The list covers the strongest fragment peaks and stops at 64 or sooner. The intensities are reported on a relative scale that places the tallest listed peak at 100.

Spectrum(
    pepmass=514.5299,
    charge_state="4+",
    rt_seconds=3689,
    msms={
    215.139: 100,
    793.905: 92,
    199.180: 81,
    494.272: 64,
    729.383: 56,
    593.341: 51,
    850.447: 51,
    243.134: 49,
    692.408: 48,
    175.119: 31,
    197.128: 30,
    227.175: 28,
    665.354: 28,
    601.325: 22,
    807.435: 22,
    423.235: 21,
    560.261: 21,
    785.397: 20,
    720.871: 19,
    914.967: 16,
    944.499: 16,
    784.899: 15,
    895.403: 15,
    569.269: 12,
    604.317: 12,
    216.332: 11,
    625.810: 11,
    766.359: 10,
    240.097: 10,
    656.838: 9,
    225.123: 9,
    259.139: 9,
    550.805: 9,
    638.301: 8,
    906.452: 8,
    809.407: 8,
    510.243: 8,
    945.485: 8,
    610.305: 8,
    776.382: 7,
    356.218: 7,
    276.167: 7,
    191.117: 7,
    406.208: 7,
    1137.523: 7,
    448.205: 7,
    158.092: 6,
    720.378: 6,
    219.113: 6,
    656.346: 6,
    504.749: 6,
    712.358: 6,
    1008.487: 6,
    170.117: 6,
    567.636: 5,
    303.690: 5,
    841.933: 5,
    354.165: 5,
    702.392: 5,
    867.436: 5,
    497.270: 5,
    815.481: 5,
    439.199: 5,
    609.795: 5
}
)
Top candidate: ILEIEQQTRHDVVAFTR
Est. probability: 99%
PTMs: none; Molecular formula: C90H147N27O28; Monoisotopic mass: 2054.0909 Da; Share of listed intensity explained: 79%; Bonds covered: 15 of 16; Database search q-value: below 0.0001; Source protein: Adenylosuccinate lyase (purB, P72478); Position in protein: 59-75; Residues the ladder does not order: none
Interpreted peaks:
158.092: y1-NH3
175.119: y1
191.117: int. AF-CO
199.180: a2
215.139: int. LE-CO
219.113: int. AF
225.123: int. LE-H2O
227.175: b2
243.134: int. LE
259.139: y2-NH3
276.167: y2
356.218: b3
406.208: y3-NH3
423.235: y3
494.272: y4
510.243: int. TRHD
550.805: y9 2+
593.341: y5
601.325: y10 2+
656.346: y11-H2O 2+
656.838: y11-NH3 2+
665.354: y11 2+
692.408: y6
720.378: y12-H2O 2+
720.871: y12-NH3 2+
729.383: y12 2+
784.899: y13-H2O 2+
785.397: y13-NH3 2+
793.905: y13 2+
807.435: y7
841.933: y14-NH3 2+
850.447: y14 2+
906.452: y15-NH3 2+
914.967: y15 2+
944.499: y8

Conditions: Sample organism: Streptococcus mutans serotype C. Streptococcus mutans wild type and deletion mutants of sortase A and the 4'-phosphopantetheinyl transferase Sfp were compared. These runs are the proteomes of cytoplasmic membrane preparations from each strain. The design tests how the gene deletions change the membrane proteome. For digestion, trypsin was used. Data acquired on Q Exactive HF.